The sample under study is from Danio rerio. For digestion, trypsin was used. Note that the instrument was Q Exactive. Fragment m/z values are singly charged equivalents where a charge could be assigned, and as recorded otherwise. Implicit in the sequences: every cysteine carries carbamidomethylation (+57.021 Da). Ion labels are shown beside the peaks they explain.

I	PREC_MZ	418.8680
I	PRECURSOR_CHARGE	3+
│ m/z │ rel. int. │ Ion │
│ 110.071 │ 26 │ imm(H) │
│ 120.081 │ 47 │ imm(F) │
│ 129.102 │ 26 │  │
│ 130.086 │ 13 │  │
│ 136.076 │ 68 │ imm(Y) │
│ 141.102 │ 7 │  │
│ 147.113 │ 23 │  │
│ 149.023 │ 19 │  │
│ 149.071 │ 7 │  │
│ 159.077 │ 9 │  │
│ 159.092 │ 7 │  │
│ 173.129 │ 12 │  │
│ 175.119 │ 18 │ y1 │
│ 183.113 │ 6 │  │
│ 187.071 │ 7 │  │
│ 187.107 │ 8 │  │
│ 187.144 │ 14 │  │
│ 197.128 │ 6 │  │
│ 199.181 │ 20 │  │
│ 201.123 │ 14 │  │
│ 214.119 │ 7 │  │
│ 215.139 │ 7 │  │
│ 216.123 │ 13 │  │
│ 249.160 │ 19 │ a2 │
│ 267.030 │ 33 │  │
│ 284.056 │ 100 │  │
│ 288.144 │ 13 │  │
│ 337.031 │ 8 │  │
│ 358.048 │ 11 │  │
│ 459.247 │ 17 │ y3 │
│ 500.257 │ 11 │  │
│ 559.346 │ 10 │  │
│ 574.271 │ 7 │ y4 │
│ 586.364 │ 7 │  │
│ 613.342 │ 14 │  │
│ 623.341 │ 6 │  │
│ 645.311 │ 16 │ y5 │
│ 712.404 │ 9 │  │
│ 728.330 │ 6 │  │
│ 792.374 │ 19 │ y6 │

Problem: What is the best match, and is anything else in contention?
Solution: LYGEFADHFR (secure)

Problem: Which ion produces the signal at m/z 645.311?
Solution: m/z 645.311 is labelled y5, which refers to the last 5 residues (ADHFR), charge 1+.

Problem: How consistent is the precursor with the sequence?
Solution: Referenced to the computed m/z of 418.8683, the error is -0.6 ppm.